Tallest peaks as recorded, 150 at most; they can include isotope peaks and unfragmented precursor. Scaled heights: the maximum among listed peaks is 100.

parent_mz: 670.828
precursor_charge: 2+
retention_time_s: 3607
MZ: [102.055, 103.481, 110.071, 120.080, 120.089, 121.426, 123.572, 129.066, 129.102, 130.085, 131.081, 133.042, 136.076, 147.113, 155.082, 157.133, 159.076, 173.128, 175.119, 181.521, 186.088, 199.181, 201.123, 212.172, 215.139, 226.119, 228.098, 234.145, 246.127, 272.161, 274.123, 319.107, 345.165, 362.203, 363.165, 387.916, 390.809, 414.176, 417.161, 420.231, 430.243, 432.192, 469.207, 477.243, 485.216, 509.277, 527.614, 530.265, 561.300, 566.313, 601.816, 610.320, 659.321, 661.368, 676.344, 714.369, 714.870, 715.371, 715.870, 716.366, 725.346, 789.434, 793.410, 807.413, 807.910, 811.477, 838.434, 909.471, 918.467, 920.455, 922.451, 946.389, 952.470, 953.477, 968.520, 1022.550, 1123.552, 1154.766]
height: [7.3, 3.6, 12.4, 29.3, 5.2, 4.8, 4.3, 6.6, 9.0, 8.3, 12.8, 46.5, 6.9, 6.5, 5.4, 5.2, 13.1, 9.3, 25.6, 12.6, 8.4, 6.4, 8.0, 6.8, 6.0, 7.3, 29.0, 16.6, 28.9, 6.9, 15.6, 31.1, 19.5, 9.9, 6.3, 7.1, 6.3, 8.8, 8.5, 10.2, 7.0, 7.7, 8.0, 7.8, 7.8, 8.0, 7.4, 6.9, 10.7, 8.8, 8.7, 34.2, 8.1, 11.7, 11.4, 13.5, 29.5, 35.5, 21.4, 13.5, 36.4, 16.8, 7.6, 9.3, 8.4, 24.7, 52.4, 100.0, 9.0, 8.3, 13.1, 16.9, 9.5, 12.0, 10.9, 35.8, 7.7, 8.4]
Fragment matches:
y1 +K: 147.113
y2 +S: 234.145
y3 +Q: 362.203
y4 +F: 509.277
y5 +T: 610.320
y6 +D: 725.346
y7 +L: 838.434
y8 +A: 909.471
y9 +L: 1022.550
b2 +SA: 159.076
b3 +C[Carbamidomethyl]: 319.107
b4 +L: 432.192
y1-H2O: 129.102
y1-NH3: 130.085
b4-H2O: 414.176
b5-H2O: 485.216
a2: 131.081
internal-FQS: 363.165
Imm-F: 120.080
Imm-C(cam): 133.042
First choice: SAC[Carbamidomethyl]LALDTFQSK
Confidence: 99%
Chemical formula: C57H93N15O20S; Explained intensity: 42%; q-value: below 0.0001; From protein: Uncharacterized protein (TGME49_258970, S8F418); Protein positions: 3014-3025; Precursor neutral mass: 1339.641 Da

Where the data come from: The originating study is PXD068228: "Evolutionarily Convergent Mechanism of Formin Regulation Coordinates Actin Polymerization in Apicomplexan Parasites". Biological source: Toxoplasma gondii ME49. Experimental condition: strain: ME49; extract: in-gel tryptic digest. Protein digestion was performed with trypsin. Data were collected on Orbitrap Eclipse.